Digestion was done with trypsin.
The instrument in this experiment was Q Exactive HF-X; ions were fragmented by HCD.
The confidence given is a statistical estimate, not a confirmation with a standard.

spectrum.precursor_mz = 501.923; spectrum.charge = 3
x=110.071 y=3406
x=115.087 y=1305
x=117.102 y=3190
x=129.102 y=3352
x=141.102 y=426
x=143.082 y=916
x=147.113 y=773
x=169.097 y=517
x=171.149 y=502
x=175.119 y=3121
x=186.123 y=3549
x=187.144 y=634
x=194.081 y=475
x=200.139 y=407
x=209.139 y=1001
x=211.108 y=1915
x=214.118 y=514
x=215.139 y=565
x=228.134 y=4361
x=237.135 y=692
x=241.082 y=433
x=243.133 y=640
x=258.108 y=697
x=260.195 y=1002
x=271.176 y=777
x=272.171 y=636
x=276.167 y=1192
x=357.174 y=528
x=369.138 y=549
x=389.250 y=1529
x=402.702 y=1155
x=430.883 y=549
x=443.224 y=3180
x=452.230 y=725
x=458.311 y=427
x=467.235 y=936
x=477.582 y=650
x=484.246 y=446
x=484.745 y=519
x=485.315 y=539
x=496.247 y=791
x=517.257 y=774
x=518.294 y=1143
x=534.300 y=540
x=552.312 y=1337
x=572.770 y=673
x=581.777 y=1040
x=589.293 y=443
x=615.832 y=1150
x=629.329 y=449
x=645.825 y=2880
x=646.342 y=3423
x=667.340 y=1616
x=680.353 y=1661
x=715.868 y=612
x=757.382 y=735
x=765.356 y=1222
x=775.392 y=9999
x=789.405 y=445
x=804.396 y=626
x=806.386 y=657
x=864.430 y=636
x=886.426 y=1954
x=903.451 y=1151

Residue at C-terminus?
R, that is, arginine.

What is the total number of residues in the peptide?
The peptide has 13 residues.

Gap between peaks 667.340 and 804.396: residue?
With a residue mass of 137.059, histidine (H) matches the gap of 137.056.

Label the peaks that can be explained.
a2+ = 186.12, H immonium = 110.07, y1+ = 175.12, y11++ = 645.83, y5+ = 667.34, y3+ = 389.25, y4+ = 552.31, y6++ = 402.70, y10++ = 581.78, precursor-NH3+++ = 496.25, y2-NH3+ = 271.18, y9++ = 517.26, y10-H2O++ = 572.77, y6+ = 804.40, y11+++ = 430.88, y4-H2O+ = 534.30, b2+ = 214.12, b6+ = 629.33

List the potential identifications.
1) NVKESAAHDYTLR, 0.99